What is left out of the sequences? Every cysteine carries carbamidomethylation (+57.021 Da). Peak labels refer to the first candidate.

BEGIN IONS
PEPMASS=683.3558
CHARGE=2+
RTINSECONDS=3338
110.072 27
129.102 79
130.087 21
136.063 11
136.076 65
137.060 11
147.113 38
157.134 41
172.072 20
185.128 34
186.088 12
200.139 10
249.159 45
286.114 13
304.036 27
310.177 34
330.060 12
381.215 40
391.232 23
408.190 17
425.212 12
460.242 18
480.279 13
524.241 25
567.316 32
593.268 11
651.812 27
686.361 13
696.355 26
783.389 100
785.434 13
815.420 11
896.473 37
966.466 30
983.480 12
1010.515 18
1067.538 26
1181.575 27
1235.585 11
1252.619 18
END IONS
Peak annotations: y1 +K (147.113); y2 +Y (310.177); y3 +A (381.215); y4 +V (480.279); y5 +S (567.316); y6 +E (696.355); y7 +S (783.389); y8 +L (896.473); y9 +N (1010.515); y10 +G (1067.538); y11 +N (1181.575); y12 +A (1252.619); b2 +IA (185.128); y1-H2O (129.102); y1-NH3 (130.087); y12-NH3 (1235.585); a2 (157.134); internal NG (172.072); internal AN (186.088); internal NGN (286.114); imm Y (136.076)
Likeliest peptide: IANGNLSESVAYK [99%]
Molecular formula: C59H96N16O21; Intensity explained: 66%; Backbone bonds with an ion: 12 of 12; Protein match: Methyl-accepting chemotaxis protein (HCBAA847_0051, A0AAI8MKM9); Residues: 246-258; Order not fixed by the main ion series: none

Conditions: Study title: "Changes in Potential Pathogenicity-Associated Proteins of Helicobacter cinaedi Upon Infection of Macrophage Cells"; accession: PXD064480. Organism(s): Helicobacter cinaedi CCUG 18818 = ATCC BAA-847. The peptides come from proteins digested with trypsin. Data were collected on Q Exactive HF.